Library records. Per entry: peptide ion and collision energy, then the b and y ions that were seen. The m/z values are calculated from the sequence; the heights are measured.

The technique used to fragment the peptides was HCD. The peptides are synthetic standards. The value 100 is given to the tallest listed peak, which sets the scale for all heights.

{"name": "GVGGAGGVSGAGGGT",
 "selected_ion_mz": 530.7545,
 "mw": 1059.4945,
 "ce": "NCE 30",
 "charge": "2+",
 "mz_values": [120.066,157.097,177.087,214.119,271.140,291.130,342.177,362.167,399.199,419.188,456.220,506.221,555.289,605.289,642.321,699.342,719.332,770.379,827.401,884.422,941.444],
 "intensity_values": [100,67,47,20,22,21,32,9,33,25,12,47,11,6,8,10,11,10,8,12,12],
 "label": ["y1","b2","y2","b3","b4","y4","b5","y5","b6","y6","b7","y7","b8","y8","b9","b10","y10","b11","b12","b13","b14"]}

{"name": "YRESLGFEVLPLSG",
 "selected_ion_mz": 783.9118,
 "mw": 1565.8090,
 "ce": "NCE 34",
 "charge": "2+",
 "mz_values": [163.071,276.155,320.172,373.208,427.214,449.214,486.292,491.735,536.246,541.269,646.338,649.330,706.352,853.420,918.493,982.463,1081.531,1194.615,1404.752],
 "intensity_values": [16,13,4,100,4,3,11,13,3,5,2,5,8,13,1,89,68,92,3],
 "label": ["y2","y3","b2","y4","b7(2+)","b3","y5","b8(2+)","b4","b9(2+)","b11(2+)","b5","b6","b7","y9","b8","b9","b10","b12"]}

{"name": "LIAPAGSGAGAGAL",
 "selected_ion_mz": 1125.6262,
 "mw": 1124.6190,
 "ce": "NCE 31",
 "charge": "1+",
 "mz_values": [227.175,260.160,298.213,331.198,388.219,395.265,459.256,466.302,516.278,523.324,603.310,610.356,660.331,667.377,731.368,738.414,795.436,828.421,866.473,899.458,923.495,994.532],
 "intensity_values": [6,2,5,3,4,3,4,3,9,2,6,4,12,8,2,8,7,100,9,33,6,5],
 "label": ["b2","y3","b3","y4","y5","b4","y6","b5","y7","b6","y8","b7","y9","b8","y10","b9","b10","y11","b11","y12","b12","b13"]}

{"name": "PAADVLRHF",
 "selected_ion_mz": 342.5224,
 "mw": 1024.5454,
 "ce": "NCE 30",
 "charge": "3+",
 "mz_values": [166.086,169.097,240.134,286.669,303.145,336.203,355.161,362.211,393.716,429.235,430.741,454.230,459.246,464.754,572.330,671.399,723.415,786.426,857.463],
 "intensity_values": [49,38,19,9,30,39,47,16,30,41,3,6,45,20,100,52,9,89,20],
 "label": ["y1","b2","b3","y4(2+)","y2","y5(2+)","b4","b7(2+)","y6(2+)","y7(2+)","b8(2+)","b5","y3","y8(2+)","y4","y5","b7","y6","y7"]}

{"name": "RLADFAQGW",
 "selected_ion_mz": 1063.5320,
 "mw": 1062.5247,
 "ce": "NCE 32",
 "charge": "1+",
 "mz_values": [270.192,341.230,456.257,603.325,674.362,802.421,859.442],
 "intensity_values": [3,6,100,8,6,8,6],
 "label": ["b2","b3","b4","b5","b6","b7","b8"]}

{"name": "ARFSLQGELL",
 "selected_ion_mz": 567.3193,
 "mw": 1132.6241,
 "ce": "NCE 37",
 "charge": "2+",
 "mz_values": [132.102,228.146,245.186,352.198,375.214,380.709,445.230,462.246,575.330,703.389,760.410,889.453,1002.537],
 "intensity_values": [16,5,20,2,2,3,3,9,21,25,35,100,7],
 "label": ["y1","b2","y2","b6(2+)","b3","b7(2+)","b8(2+)","b4","b5","b6","b7","b8","b9"]}

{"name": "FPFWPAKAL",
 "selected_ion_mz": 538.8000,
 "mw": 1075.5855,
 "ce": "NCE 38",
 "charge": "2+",
 "mz_values": [132.102,203.139,245.128,250.166,331.234,392.197,402.271,465.266,499.324,578.276,685.403,746.366,832.472,929.524],
 "intensity_values": [24,20,100,2,34,22,10,5,94,14,39,4,6,2],
 "label": ["y1","y2","b2","y5(2+)","y3","b3","y4","y8(2+)","y5","b4","y6","b6","y7","y8"]}